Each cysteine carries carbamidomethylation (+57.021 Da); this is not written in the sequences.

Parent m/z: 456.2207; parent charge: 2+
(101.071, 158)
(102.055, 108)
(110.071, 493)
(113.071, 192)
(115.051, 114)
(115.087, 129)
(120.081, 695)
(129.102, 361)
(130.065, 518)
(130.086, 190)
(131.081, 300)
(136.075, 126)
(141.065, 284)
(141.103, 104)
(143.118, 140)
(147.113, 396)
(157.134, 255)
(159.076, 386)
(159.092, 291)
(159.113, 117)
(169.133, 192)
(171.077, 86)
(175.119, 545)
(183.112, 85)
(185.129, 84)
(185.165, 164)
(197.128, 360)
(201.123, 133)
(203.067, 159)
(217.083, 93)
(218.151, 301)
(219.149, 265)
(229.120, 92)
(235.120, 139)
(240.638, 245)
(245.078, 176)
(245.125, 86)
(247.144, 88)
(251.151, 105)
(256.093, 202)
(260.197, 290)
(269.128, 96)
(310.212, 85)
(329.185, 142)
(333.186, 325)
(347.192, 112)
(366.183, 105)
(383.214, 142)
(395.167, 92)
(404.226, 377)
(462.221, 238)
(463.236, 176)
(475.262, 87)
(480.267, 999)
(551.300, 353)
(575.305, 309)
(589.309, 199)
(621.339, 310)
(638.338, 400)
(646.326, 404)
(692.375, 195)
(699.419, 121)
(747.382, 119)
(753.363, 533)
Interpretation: GTDSAPHAR (0.99)
Mods: none
Molecular formula: C36H58N14O14
Theoretical neutral mass: 910.4257 Da
Matched intensity: 33%
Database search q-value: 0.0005
Taxon: Cupriavidus metallidurans
Specificity: one end was not made by the enzyme
Interpreted peaks: y1 175.12; y3 383.21; y4 480.27; y4^2+ 240.64; y5 551.30; y6 638.34; y7 753.36; b2 159.08; y4-NH3 463.24; b2-H2O 141.07; b3-H2O 256.09; a2 131.08; imm(H) 110.07

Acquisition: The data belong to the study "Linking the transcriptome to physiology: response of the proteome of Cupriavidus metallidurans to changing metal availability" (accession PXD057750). Sample from Cupriavidus metallidurans CH34. Recorded for this sample: medium: Tris-buffered mineral salt medium with sodium gluconate. enzyme=trypsin. Instrument: Orbitrap Exploris 480; fragmentation: HCD.